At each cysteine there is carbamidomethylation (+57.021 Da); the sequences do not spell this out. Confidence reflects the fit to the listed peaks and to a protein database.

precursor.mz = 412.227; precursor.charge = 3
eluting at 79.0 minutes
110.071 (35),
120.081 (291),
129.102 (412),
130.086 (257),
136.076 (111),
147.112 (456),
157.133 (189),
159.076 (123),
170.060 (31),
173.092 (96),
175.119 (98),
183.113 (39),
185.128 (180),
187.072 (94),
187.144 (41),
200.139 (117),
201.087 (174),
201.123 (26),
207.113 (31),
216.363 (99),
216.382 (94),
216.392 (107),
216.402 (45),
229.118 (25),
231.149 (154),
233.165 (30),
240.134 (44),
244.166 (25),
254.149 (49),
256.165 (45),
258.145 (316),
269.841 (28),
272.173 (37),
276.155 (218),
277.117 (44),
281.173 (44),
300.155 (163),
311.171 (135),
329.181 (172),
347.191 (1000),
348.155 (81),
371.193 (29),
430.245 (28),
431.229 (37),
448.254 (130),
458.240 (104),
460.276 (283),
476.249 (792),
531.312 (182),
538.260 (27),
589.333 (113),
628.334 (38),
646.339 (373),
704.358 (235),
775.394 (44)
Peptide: unidentified
Measured neutral mass: 1233.659 Da

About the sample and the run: Recorded for this sample: organism: microbial mat metagenome (Epsilon- and Gammaproteobacteria); material: filamentous microbial biofilm; setting: shallow-water marine gas vent, about 3 m depth; extract: total protein, Laemmli buffer and urea, in-gel trypsin digest; method: label-free nanoLC-MS/MS, C18, Q Exactive HF, data-dependent acquisition. Cleavage enzyme: trypsin.